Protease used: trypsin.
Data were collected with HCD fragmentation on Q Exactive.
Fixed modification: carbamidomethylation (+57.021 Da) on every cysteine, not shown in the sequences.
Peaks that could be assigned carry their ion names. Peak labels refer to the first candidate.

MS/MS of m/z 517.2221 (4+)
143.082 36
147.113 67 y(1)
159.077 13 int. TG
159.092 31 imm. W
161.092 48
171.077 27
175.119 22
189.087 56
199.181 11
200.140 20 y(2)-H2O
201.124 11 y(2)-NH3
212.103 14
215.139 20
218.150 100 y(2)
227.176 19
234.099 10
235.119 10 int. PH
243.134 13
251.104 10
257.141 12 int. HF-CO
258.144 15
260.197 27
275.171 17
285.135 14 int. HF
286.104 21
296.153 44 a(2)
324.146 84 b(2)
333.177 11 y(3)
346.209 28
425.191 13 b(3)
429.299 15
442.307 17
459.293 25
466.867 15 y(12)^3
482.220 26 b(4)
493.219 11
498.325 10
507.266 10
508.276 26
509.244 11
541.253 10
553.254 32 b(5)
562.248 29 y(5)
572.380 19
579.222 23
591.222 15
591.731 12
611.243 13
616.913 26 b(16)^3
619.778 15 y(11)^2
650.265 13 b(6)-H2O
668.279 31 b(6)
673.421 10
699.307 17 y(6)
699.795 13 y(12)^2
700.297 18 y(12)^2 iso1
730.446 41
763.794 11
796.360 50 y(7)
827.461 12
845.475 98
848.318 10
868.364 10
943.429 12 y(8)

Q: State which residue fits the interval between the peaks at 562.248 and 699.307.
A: A residue mass of 137.059, that of histidine (H), matches the observed gap of 137.059.

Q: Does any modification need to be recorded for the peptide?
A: No modification to report.

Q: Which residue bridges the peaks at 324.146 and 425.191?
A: The step is 101.045; threonine (T) has residue mass 101.048 and matches it.

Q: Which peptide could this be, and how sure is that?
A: HWTGADCGTHFPHNDDAK
Confidence: 99%

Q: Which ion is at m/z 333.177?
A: Peak at m/z 333.177, assigned y(3): the last 3 residues (DAK), charge 1+.